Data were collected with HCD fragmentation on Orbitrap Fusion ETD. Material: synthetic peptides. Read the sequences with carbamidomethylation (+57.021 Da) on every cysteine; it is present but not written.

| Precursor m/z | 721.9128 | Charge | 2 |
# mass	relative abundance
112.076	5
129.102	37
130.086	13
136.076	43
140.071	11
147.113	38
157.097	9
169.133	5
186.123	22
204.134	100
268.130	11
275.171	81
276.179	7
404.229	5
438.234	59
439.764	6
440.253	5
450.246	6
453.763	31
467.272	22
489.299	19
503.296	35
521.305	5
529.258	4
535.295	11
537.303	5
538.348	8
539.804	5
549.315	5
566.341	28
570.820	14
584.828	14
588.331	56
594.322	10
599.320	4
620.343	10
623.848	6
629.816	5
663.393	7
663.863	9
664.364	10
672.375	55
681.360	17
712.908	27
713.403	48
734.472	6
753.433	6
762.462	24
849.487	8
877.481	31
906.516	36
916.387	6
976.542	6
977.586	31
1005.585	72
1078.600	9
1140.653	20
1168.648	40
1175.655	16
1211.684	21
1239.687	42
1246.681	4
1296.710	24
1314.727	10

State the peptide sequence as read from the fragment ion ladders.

Neutral mass 1441.811 Da (precursor m/z 721.9128, 2+).

Stepping through the y ions from the C-terminus, beginning from water plus a proton (19.018):
y1 147.113: +128.095 = K
y2 204.134: +57.021 = G
y3 275.171: +71.037 = A
y4 438.234: +163.063 = Y
y5 537.303: +99.069 = V
y6 594.322: +57.019 = G
y7 681.360: +87.038 = S
y9 877.481: +196.121 = maybe P + V; order not shown
y10 976.542: +99.061 = V
y12 1246.681: +270.139 = maybe N + R; order not shown
Intact peptide (MH+) less the final y ion: 196.14 = maybe P + V; order not shown

b series, read from the N-terminus, starting from a proton (1.007):
b? 467.272: +466.265 = a stretch that the mass alone does not identify
b? 566.341: +99.069 = V
b? 663.393: +97.052 = P
b? 762.462: +99.069 = V
b? 849.487: +87.025 = S
b? 906.516: +57.029 = G
b? 1005.585: +99.069 = V
b? 1168.648: +163.063 = Y
b? 1239.687: +71.039 = A
b? 1296.710: +57.023 = G
MH+ minus water minus the last b ion: 128.10 = K

Putting the steps together: (196.14 Da)(270.139 Da)VPVSGVYAGK. This is not a full sequence.

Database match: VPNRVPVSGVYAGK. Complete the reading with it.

- VP: calculated 196.121, observed 196.14
- NR: calculated 270.144, observed 270.139
Whole peptide: calculated 1441.804 Da, measured 1441.811.

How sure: 99%
What each peak is: 147.113 -> y1, 204.134 -> y2, 275.171 -> y3, 438.234 -> y4, 537.303 -> y5, 594.322 -> y6, 681.360 -> y7, 877.481 -> y9, 976.542 -> y10, 1246.681 -> y12, 623.848 -> y12²⁺, 672.375 -> y13²⁺, 467.272 -> b4, 566.341 -> b5, 663.393 -> b6, 762.462 -> b7, 849.487 -> b8, 906.516 -> b9, 453.763 -> b9²⁺, 1005.585 -> b10, 503.296 -> b10²⁺, 1168.648 -> b11, 584.828 -> b11²⁺, 1239.687 -> b12, 620.343 -> b12²⁺, 1296.710 -> b13, 129.102 -> y1-H2O, 130.086 -> y1-NH3, 186.123 -> y2-H2O, 663.863 -> y13-NH3²⁺, 450.246 -> b4-NH3, 549.315 -> b5-NH3, 169.133 -> a2, 538.348 -> a5, 734.472 -> a7, 977.586 -> a10, 1140.653 -> a11, 1211.684 -> a12, 712.908 -> p-H2O²⁺, 713.403 -> p-NH3²⁺, 157.097 -> internal GV, 440.253 -> internal PVSGV, 136.076 -> imm(Y), 276.179 -> y3+i, 664.364 -> y13-NH3²⁺+i